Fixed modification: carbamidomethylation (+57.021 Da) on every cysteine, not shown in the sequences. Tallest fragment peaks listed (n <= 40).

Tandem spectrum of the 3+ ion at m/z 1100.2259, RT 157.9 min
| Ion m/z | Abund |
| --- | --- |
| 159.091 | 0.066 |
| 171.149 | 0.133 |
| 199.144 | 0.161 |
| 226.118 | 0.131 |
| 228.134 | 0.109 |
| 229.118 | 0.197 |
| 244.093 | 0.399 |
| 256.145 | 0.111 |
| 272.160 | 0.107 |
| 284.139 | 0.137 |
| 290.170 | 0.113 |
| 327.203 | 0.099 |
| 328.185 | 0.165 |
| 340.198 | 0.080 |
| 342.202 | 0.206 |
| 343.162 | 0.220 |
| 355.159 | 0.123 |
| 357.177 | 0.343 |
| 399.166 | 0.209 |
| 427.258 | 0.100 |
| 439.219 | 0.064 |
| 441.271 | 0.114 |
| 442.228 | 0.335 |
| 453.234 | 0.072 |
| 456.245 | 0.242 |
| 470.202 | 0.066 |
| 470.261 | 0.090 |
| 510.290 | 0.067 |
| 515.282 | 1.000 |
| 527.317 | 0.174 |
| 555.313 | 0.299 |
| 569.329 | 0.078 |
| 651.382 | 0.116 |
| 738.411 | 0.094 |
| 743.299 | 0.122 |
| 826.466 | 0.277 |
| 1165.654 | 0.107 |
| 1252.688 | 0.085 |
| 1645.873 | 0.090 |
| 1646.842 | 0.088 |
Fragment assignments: y2 +E(+14.02)K (290.170), y4 +PQ (515.282), y7 +PTI (826.466), y10 +PNK (1165.654), y11 +S (1252.688), b2 +VV (199.144), b3 +Q (327.203), b4 +D (442.228), b5 +L (555.313), y2-18 (272.160), a2 (171.149), a5 (527.317), PQ internal (226.118), VQ internal (228.134), DL internal (229.118), QD internal (244.093), PW-28 internal (256.145), PW internal (284.139), PNK internal (340.198), DLI internal (342.202), VQD internal (343.162), QDL internal (357.177), PWD internal (399.166), VQDL internal (456.245), PWDA internal (470.202), QDLI internal (470.261), PNKPTI internal (651.382), W immonium (159.091)
Peptide matches:
1. VVQDLIPWDAGTDSGVTYESPNKPTIPQE(+14.02)K (prob. 0.35)

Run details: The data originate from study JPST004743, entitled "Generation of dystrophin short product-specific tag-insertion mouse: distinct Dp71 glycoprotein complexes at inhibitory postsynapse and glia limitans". The sample comes from Mus musculus. For digestion, trypsin was used. For these measurements the instrument was Q Exactive and fragmentation was done by HCD.